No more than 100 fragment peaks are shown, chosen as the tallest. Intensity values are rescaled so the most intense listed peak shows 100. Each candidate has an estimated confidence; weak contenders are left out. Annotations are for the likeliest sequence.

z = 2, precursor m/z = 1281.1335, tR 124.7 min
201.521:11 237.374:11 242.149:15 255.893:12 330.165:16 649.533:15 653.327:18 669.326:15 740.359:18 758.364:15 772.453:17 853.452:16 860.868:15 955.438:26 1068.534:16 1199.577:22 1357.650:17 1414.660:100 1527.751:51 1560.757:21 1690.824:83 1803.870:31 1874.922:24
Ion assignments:
242.149	int. LQ
330.165	b3
653.327	y5
669.326	b6-H2O
740.359	b7-H2O
758.364	b7
853.452	b8-H2O
955.438	y8
1068.534	y9
1199.577	y10
1357.650	y12
1414.660	y13
1527.751	y14
1690.824	y15
1803.870	y16
1874.922	y17
ID: SELQTQALYIGSAMLSSQNTQYK, probability 99%
Molecular formula: C110H177N29O39S
Bond coverage: 11 of 22
Organism: Mus musculus
Residues the ladder does not order: S1-L3, Q4-Q6, S12-A13, S16-Q18, N19-K23

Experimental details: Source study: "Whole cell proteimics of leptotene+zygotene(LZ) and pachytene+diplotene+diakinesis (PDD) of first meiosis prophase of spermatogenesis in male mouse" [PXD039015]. The biological source of the sample is Mus musculus. Proteins were subjected to digestion with trypsin. The spectra come from Q Exactive Plus, and fragmentation was by HCD.